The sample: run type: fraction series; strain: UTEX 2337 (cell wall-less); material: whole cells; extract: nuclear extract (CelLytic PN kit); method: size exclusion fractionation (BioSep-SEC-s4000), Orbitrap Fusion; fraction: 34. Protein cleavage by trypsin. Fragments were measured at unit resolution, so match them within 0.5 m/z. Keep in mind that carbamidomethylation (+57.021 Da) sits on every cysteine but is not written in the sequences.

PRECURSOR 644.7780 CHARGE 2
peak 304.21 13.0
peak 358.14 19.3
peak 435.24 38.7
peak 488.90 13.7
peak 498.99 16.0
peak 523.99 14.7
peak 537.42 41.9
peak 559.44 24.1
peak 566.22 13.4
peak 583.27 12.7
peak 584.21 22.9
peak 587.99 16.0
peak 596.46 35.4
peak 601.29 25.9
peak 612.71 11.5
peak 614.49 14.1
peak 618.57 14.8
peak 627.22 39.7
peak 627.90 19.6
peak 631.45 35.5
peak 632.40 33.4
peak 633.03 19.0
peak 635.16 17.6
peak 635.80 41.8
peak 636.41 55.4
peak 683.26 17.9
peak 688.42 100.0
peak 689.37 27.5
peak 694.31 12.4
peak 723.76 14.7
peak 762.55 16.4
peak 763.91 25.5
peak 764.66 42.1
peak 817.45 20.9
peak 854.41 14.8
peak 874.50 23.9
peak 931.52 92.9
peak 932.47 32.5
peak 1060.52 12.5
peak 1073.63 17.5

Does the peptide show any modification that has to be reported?
Nope.

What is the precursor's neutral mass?
1287.541 Da, where the mass equals 2 times (m/z − 1.00728).

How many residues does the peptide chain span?
Number of residues: 13.

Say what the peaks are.
304.21 -> y2 | 435.24 -> y3 | 631.45 -> y5 | 688.42 -> y6 | 817.45 -> y7 | 874.50 -> y8 | 931.52 -> y9 | 1060.52 -> y10 | 559.44 -> y11(2+) | 587.99 -> y12(2+) | 358.14 -> b4 | 601.29 -> b7 | 854.41 -> b10 | 583.27 -> b7-18 | 584.21 -> b7-17 | 635.80 -> precursor-18(2+) | 689.37 -> y6 13C | 932.47 -> y9 13C

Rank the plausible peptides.
NGGEGGEGPVMER
Posterior probability: 99%

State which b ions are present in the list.
b4, b7 and b10.